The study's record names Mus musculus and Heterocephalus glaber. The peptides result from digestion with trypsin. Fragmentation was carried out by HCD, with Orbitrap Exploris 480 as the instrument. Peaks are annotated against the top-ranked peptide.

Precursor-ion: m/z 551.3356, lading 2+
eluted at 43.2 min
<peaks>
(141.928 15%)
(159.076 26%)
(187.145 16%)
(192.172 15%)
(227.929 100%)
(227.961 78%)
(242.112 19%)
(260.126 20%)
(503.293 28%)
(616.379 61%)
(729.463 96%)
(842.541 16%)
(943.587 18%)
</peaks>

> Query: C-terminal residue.
The residue is arginine (R).

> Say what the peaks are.
503.293 → y4
616.379 → y5 +I
729.463 → y6 +L
842.541 → y7 +I
943.587 → y8 +T
159.076 → b2 +SA
260.126 → b3 +T
242.112 → b3-H2O

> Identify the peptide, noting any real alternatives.
SATILIQLSR [99%]

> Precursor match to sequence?
Compared with the calculated m/z (551.3350), the error amounts to +1.2 ppm.

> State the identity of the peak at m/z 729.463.
The ion observed at m/z 729.463 is y6. It represents the last 6 residues (LIQLSR), charge 1+.